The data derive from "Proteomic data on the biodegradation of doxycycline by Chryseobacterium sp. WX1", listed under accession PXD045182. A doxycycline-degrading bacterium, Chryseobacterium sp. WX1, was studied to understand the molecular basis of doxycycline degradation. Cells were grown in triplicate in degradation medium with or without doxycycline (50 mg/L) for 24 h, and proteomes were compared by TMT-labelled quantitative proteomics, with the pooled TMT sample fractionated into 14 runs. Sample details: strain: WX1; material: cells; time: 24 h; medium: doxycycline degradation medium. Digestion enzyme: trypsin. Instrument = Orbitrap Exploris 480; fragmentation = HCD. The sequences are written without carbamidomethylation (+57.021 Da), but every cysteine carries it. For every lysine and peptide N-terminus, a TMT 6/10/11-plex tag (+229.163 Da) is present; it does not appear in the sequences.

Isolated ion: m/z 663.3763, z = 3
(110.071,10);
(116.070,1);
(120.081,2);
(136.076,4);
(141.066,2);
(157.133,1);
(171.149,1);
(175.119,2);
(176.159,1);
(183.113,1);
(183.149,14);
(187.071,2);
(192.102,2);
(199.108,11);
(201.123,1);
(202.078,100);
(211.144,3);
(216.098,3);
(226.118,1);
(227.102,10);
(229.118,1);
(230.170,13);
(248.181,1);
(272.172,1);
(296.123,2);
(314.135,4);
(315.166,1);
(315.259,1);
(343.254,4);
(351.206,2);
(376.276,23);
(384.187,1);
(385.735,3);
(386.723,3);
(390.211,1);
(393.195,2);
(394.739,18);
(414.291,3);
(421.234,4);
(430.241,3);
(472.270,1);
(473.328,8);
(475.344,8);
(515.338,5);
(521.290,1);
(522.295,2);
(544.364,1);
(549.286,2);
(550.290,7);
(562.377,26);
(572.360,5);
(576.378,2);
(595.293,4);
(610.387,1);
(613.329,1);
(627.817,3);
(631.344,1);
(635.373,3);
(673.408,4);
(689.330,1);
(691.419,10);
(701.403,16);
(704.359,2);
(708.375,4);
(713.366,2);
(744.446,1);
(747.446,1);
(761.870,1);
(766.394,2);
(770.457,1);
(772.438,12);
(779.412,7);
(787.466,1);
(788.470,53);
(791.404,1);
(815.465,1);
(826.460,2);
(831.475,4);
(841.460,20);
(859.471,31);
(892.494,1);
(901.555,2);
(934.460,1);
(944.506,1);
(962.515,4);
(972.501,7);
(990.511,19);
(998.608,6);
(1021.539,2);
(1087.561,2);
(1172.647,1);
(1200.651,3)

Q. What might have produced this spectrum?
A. LATGEASMPIPESVK (99%)

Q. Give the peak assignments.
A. y1 at 376.276, y2 at 475.344, y3 at 562.377, y4 at 691.419, y5 at 788.470, y5^2 at 394.739, y6 at 901.555, y7 at 998.608, b1 at 343.254, b2 at 414.291, b3 at 515.338, b4 at 572.360, b5 at 701.403, b6 at 772.438, b7 at 859.471, b8 at 990.511, b9 at 1087.561, b10 at 1200.651, y3-18 at 544.364, y4-18 at 673.408, y5-18 at 770.457, y5-18^2 at 385.735, y13-17^2 at 779.412, b7-18 at 841.460, b8-18 at 972.501, a1 at 315.259, a6 at 744.446, a7 at 831.475, a8 at 962.515, a10 at 1172.647, int. PI-28 at 183.149, int. GE at 187.071, int. PE-28 at 199.108, int. PI at 211.144, int. PE at 227.102, int. PES-18 at 296.123, int. PES at 314.135, cleaved tag at 230.170